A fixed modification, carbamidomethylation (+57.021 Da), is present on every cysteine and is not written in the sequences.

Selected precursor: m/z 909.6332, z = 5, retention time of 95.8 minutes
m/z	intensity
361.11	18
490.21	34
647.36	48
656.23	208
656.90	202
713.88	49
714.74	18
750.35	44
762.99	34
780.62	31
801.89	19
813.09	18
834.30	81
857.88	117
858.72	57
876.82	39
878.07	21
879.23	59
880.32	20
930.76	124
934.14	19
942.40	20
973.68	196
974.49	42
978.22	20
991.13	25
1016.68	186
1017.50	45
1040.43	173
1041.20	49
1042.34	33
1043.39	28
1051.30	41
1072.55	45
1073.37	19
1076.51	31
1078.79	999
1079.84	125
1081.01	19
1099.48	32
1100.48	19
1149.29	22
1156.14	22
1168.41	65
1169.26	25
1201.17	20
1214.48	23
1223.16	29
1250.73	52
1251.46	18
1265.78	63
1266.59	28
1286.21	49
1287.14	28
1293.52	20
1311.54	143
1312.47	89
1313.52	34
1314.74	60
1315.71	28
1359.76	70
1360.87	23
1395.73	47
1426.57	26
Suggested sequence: KLKPESMYETWEDDLDGIHIVAFAEEADPDGYEFLETLK
Estimated probability: 0.99
Mods: none
Elemental formula: C206H303N45O69S
Error: -0.2 ppm
Matched intensity: 64%
Bond coverage: 14 of 38
Order not shown by the fragments: K1-D16, G17-I20, G31-E33, F34-L35, E36-K39
Marked peaks:
361.11	18	?
490.21	34	y4
647.36	48	?
656.23	208	y11 2+
656.90	202	?
713.88	49	y12 2+
714.74	18	?
750.35	44	y6
762.99	34	?
780.62	31	?
801.89	19	?
813.09	18	?
834.30	81	b21 3+
857.88	117	b22 3+
858.72	57	?
876.82	39	?
878.07	21	?
879.23	59	?
880.32	20	?
930.76	124	b24 3+
934.14	19	?
942.40	20	?
973.68	196	b25 3+
974.49	42	?
978.22	20	?
991.13	25	b16 2+
1016.68	186	b26 3+
1017.50	45	?
1040.43	173	b27 3+
1041.20	49	?
1042.34	33	?
1043.39	28	?
1051.30	41	?
1072.55	45	y19 2+
1073.37	19	?
1076.51	31	?
1078.79	999	b28 3+
1079.84	125	?
1081.01	19	?
1099.48	32	y9
1100.48	19	y9 M+1
1149.29	22	?
1156.14	22	?
1168.41	65	?
1169.26	25	?
1201.17	20	b20 2+
1214.48	23	y10
1223.16	29	?
1250.73	52	b21 2+
1251.46	18	?
1265.78	63	?
1266.59	28	?
1286.21	49	b22 2+
1287.14	28	?
1293.52	20	?
1311.54	143	y11
1312.47	89	y11 M+1
1313.52	34	?
1314.74	60	?
1315.71	28	?
1359.76	70	b23 2+
1360.87	23	?
1395.73	47	?
1426.57	26	y12

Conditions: Peptides were produced with trypsin as the protease. The fragmentation method was CID. Low-resolution MS/MS; allow 0.5 m/z on fragment masses.